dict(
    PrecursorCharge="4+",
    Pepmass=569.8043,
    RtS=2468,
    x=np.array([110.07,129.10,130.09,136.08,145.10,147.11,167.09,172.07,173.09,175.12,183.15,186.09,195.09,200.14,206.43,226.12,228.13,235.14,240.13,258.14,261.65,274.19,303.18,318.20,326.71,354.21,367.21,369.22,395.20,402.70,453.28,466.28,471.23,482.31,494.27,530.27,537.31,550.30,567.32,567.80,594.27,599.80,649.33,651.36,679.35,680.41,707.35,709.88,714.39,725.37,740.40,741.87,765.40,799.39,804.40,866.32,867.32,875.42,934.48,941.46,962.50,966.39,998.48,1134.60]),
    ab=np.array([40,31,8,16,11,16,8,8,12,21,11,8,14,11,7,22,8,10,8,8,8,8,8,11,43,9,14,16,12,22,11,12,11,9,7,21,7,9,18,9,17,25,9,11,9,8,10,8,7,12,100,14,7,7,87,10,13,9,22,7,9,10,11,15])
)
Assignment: PQKVNINGGAVSLGHPIGM[Oxidation]SGAR - confident, 99%
Modifications: oxidation on M19 | Molecular formula: C96H162N32O30S | Intensity explained: 60% | Measured neutral mass: 2275.188 Da
What each peak is: y8-CH4SO (740.40); y8 (804.40); imm. H (110.07); y12^2+ (599.80); b2 (226.12); y8^2+ (402.70); y10-CH4SO (934.48); y6-CH4SO (530.27); y1 (175.12); b5 (567.32); y6 (594.27); y12-CH4SO (1134.60); y16^2+ (741.87); int(SLGH) (395.20); b4 (453.28); y9^2+ (471.23); y10 (998.48); y7 (707.35); b10-NH3 (962.50); y13^2+ (649.33); y12-CH4SO^2+ (567.80); b5-NH3 (550.30); b3 (354.21); int(AVS-H2O) (240.13); b6 (680.41); int(AVS) (258.14); y16-CH4SO^2+ (709.88); y3 (303.18); int(GGA) (186.09); int(GAV) (228.13); y9 (941.46)

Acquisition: organism=Homo sapiens. Experimental condition: clinical group: histologically normal; time: adult; material: frontal cortex; extract: basic reversed-phase peptide fractionation; method: basic reversed-phase fractionation, LTQ Orbitrap Elite; fraction: 07. Fragmentation was carried out by HCD.